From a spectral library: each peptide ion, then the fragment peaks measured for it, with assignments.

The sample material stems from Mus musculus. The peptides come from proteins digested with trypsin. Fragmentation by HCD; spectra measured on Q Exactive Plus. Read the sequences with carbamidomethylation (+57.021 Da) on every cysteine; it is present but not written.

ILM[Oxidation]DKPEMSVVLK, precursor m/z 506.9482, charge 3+
[110.071, 16]
[120.081, 36]
[129.102, 61] [y1-H2O]
[130.065, 6]
[130.086, 25] [y1-NH3]
[136.075, 18]
[147.047, 6]
[147.112, 33] [y1]
[156.076, 5]
[159.091, 11]
[175.119, 23]
[180.101, 13]
[185.164, 5] [internal VL-CO]
[187.144, 7]
[197.128, 7]
[199.180, 100] [a2]
[200.139, 6]
[201.123, 17]
[203.102, 12]
[203.121, 6]
[204.135, 5]
[209.139, 5]
[213.158, 6] [internal VL]
[215.139, 6]
[226.118, 9]
[227.101, 5] [internal PE]
[227.175, 57] [b2]
[229.117, 4]
[237.135, 5]
[244.128, 10] [internal DK]
[260.196, 21] [y2]
[261.126, 5] [internal LM[Oxidation]]
[263.069, 6] [internal M[Oxidation]D]
[272.174, 6]
[340.258, 12]
[358.140, 5] [internal PEM]
[359.265, 8] [y3]
[451.753, 5] [y8 2+]
[461.208, 10]
[515.800, 5] [y9 2+]
[544.243, 6] [internal PEMSV]
[545.366, 6] [y5]
[562.256, 47]
[614.832, 6] [y11-CH4SO 2+]
[615.334, 6] [y11-CH4SO 2+ iso1]
[636.830, 5]
[643.311, 7] [internal PEMSVV]
[646.832, 19] [y11 2+]
[657.329, 5]
[671.373, 10] [y12-CH4SO 2+]
[675.340, 60]
[680.400, 8]
[703.374, 14] [y12 2+]
[722.372, 5]
[769.394, 5]
[770.409, 6]
[771.404, 6]
[786.367, 6]
[788.424, 93] [y7-NH3]
[901.512, 11]
[902.499, 44] [y8]
[934.399, 6]
[1047.485, 5]
[1145.625, 5] [y10]
Match confidence: near certain

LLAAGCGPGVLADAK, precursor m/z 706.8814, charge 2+
[101.071, 17] [internal AG-CO]
[102.055, 12]
[110.071, 18]
[115.086, 9] [internal AA-CO]
[120.081, 17]
[129.066, 12] [internal AG]
[129.102, 49] [y1-H2O]
[130.086, 12] [y1-NH3]
[133.043, 8] [Imm-C(cam)]
[136.075, 23]
[143.081, 11] [internal AA]
[147.112, 27] [y1]
[155.081, 9] [internal GP]
[169.096, 10]
[173.128, 18]
[175.119, 22]
[185.128, 11] [internal LA]
[185.164, 9]
[186.122, 11]
[199.107, 8]
[199.180, 89] [a2]
[201.123, 12] [y2-NH3]
[216.097, 20]
[218.149, 24] [y2]
[219.149, 12]
[227.101, 17]
[227.175, 100] [b2]
[240.097, 25]
[247.143, 11]
[256.164, 10] [internal LAA]
[258.144, 10]
[268.166, 9]
[276.101, 10]
[298.212, 50] [b3]
[306.160, 10]
[326.142, 8]
[327.128, 11]
[333.177, 12] [y3]
[355.160, 9]
[373.208, 28]
[404.213, 23] [y4]
[418.243, 8]
[458.166, 11]
[478.278, 9]
[501.266, 37]
[517.297, 37] [y5]
[520.277, 9]
[553.299, 10] [internal PGVLAD]
[588.347, 16]
[655.241, 15]
[673.259, 10]
[675.381, 21]
[747.404, 13]
[762.408, 43]
[770.442, 44] [y8]
[827.464, 63] [y9]
[875.494, 53]
[878.443, 15]
[969.444, 14]
[987.491, 21] [y10]
[1044.513, 61] [y11]
[1067.512, 9]
[1115.548, 38] [y12]
[1186.584, 39] [y13]
Match confidence: near certain

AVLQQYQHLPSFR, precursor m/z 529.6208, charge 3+
[110.071, 27] [Imm-H]
[120.081, 21] [Imm-F]
[129.102, 19]
[130.086, 8]
[131.118, 13]
[136.075, 32] [Imm-Y]
[143.118, 72] [a2]
[147.112, 12]
[159.076, 7]
[171.112, 30] [b2]
[173.128, 13]
[175.119, 24] [y1]
[185.164, 8]
[199.180, 26]
[201.123, 17]
[223.155, 16] [internal HL-CO]
[225.123, 6]
[227.175, 23]
[239.113, 13]
[242.149, 19] [internal LQ]
[249.159, 9]
[251.149, 19] [internal HL]
[272.172, 8]
[291.166, 8]
[340.259, 6]
[343.713, 6]
[370.208, 7] [internal LQQ]
[392.239, 19]
[420.184, 5] [internal QQY]
[477.235, 7]
[489.243, 7] [y4-NH3]
[502.297, 6]
[506.271, 100] [y4]
[527.354, 8]
[579.301, 13]
[579.791, 16] [y9-NH3 2+]
[586.367, 10]
[599.385, 9]
[605.287, 23]
[619.355, 29] [y5]
[635.310, 7]
[643.324, 17] [y10-H2O 2+]
[643.819, 24] [y10-NH3 2+]
[652.329, 5] [y10 2+]
[668.276, 9]
[678.394, 5]
[686.421, 7]
[699.338, 7]
[699.451, 7]
[708.870, 10] [y11 2+]
[718.367, 16]
[730.410, 8]
[756.412, 31] [y6]
[781.361, 5]
[783.477, 9]
[798.389, 7]
[800.500, 14]
[810.507, 15]
[812.421, 6]
[831.453, 16]
[884.472, 18] [y7]
[911.481, 9]
[1047.533, 18] [y8]
[1175.593, 12] [y9]
Match confidence: near certain